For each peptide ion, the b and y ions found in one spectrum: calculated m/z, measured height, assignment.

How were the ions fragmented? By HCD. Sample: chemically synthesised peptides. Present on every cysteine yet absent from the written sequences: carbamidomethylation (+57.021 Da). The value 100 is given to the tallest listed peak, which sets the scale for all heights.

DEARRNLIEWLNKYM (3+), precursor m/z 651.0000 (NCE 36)
BEGIN PEAKS
819.939;100 b13++
313.122;88 y2
549.289;79 b9++
755.892;69 b12++
698.870;68 b11++
642.328;63 b10++
150.058;38 y1
441.217;9 y3
484.767;9 b8++
371.683;8 b6++
428.225;7 b7++
245.077;5 b2
314.662;5 b5++
472.215;2 b4
555.260;2 y4
901.471;2 b14++
668.344;1 y5
END PEAKS

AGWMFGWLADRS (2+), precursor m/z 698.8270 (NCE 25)
BEGIN PEAKS
951.468;100 y8
804.400;96 y7
315.145;72 b3
1082.509;42 y9
448.215;36 y4
561.299;36 y5
747.378;25 y6
446.186;22 b4
593.254;19 b5
634.798;13 y10++
377.178;12 y3
836.355;9 b7
650.276;8 b6
949.439;7 b8
262.151;6 y2
646.306;6 b11++
541.758;4 y9++
1020.476;3 b9
END PEAKS

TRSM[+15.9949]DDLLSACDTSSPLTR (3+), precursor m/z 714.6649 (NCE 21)
BEGIN PEAKS
1036.473;100 y9
876.442;98 y8
948.445;96 b8
660.367;91 y6
518.740;85 y9++
486.303;80 y4
761.415;74 y7
573.336;73 y5
835.361;73 b7
741.814;59 b13++
474.726;46 b8++
1106.515;43 b10
518.242;42 b9++
1107.510;41 y10
691.290;40 b12++
597.775;38 y11++
554.259;36 y10++
1035.478;36 b9
1194.542;34 y11
633.776;23 b11++
418.184;20 b7++
785.330;18 b14++
654.317;16 y12++
175.119;15 y1
828.846;15 b15++
553.761;14 b10++
722.277;12 b6
276.167;11 y2
243.655;6 y4++
1266.545;5 b11
361.642;4 b6++
381.211;4 y7++
389.251;4 y3
984.438;4 b18++
1381.572;4 b12
933.914;3 b17++
END PEAKS

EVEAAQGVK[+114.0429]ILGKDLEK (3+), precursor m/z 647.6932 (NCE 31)
BEGIN PEAKS
856.981;100 y15++
756.941;99 y13++
657.393;88 y11++
792.459;84 y14++
689.383;52 y6
721.422;42 y12++
802.467;42 y7
229.118;30 b2
579.348;29 y9++
915.551;27 y8
1157.689;21 y9
147.113;19 y1
389.239;15 y3
628.882;15 y10++
504.266;13 y4
1313.779;13 y11
276.155;11 y2
358.161;11 b3
632.361;7 y5
401.737;5 y7++
906.515;5 y16++
719.407;4 b13++
429.198;3 b4
458.279;3 y8++
1256.757;3 y10
500.235;2 b5
END PEAKS

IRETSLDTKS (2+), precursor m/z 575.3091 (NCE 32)
BEGIN PEAKS
815.426;100 b7
916.473;35 b8
335.193;14 y3
700.399;13 b6
234.145;11 y2
587.315;7 b5
106.050;4 y1
270.192;2 b2
408.217;2 b7++
450.219;2 y4
458.740;2 b8++
500.283;2 b4
522.788;2 b9++
880.426;2 y8
399.235;1 b3
END PEAKS

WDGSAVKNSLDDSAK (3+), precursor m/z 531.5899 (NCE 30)
BEGIN PEAKS
977.490;100 y9
703.842;63 y14++
646.328;57 y13++
489.249;31 y9++
147.113;24 y1
538.783;24 y10++
574.301;21 y11++
617.817;20 y12++
1076.558;20 y10
302.114;18 b2
517.204;16 b5
616.273;11 b6
849.395;5 y8
1147.595;5 y11
359.135;4 b3
446.167;3 b4
535.236;3 y5
648.320;3 y6
744.367;3 b7
305.182;2 y3
END PEAKS

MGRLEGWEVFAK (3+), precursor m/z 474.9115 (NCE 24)
BEGIN PEAKS
646.343;100 y11++
593.329;44 y5
464.287;28 y4
644.318;19 b6
365.218;16 y3
830.398;15 b7
415.703;11 b7++
218.150;10 y2
587.297;10 b5
480.224;9 b8++
836.430;7 y7
959.440;7 b8
147.113;5 y1
294.152;3 b5++
390.208;3 y6++
779.409;3 y6
232.647;2 y4++
345.170;2 b3
418.719;2 y7++
458.254;2 b4
529.758;2 b9++
617.833;2 y10++
1058.509;2 b9
END PEAKS

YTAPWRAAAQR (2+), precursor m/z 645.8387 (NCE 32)
BEGIN PEAKS
175.119;100 y1
478.265;35 y8++
516.289;34 y5
1116.558;33 b10
265.118;27 b2
513.783;21 y9++
445.252;14 y4
988.500;13 b9
564.307;12 y10++
775.389;9 b6
917.463;7 b8
303.178;6 y2
374.215;6 y3
955.522;4 y8
336.699;3 y6++
846.426;3 b7
336.155;2 b3
558.783;2 b10++
1026.559;2 y9
858.469;1 y7
END PEAKS

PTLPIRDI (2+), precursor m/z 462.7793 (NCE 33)
BEGIN PEAKS
613.367;100 y5
827.499;37 y7
199.108;36 b2
726.451;35 y6
307.187;13 y5++
403.230;5 y3
516.314;5 y4
312.192;4 b3
END PEAKS

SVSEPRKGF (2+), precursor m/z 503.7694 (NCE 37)
BEGIN PEAKS
820.431;100 y7
604.357;97 y5
187.108;29 b2
410.719;11 y7++
302.682;8 y5++
733.399;8 y6
274.140;6 b3
351.203;5 y3
460.253;4 y8++
166.086;2 y1
507.304;2 y4
223.108;1 y2
784.431;1 b7
919.500;1 y8
END PEAKS